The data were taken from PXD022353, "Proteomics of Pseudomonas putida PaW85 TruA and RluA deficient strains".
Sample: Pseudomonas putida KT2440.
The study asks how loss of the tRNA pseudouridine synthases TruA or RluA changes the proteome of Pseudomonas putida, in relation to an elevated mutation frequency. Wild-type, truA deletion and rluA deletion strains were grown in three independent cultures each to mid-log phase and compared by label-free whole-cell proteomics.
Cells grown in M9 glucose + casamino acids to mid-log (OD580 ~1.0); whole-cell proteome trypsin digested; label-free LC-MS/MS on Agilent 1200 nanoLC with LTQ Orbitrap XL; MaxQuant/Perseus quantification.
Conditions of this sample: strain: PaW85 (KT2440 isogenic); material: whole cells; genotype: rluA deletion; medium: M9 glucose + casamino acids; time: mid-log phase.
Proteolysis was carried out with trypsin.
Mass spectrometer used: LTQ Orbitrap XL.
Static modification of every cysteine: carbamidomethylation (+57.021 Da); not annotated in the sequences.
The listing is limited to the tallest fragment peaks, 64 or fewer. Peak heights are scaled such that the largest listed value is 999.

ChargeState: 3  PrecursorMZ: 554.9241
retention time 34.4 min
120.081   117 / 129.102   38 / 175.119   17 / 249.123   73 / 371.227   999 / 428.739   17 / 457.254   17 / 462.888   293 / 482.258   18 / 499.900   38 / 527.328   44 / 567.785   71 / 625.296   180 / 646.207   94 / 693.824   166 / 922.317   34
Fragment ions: {"175.119": "y1 +R", "457.254": "y4 +PAN", "371.227": "y6^2 +KR", "428.739": "y7^2 +D", "567.785": "y9^2 +YD", "625.296": "y10^2 +D", "693.824": "y11^2 +H", "462.888": "y11^3", "922.317": "b7", "249.123": "a2", "120.081": "imm F"}
Best candidate: FEHDYDDKRPANR, 0.99
Elemental formula: C71H103N23O24
Calculated monoisotopic mass: 1661.7546 Da
Error: -2.5 ppm
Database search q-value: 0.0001
Protein: Metal-pseudopaline receptor CntO (PP_3155, Q88I46)
Protein positions: 451-463
Organism: Pseudomonas putida
Observed mass: 1661.750 Da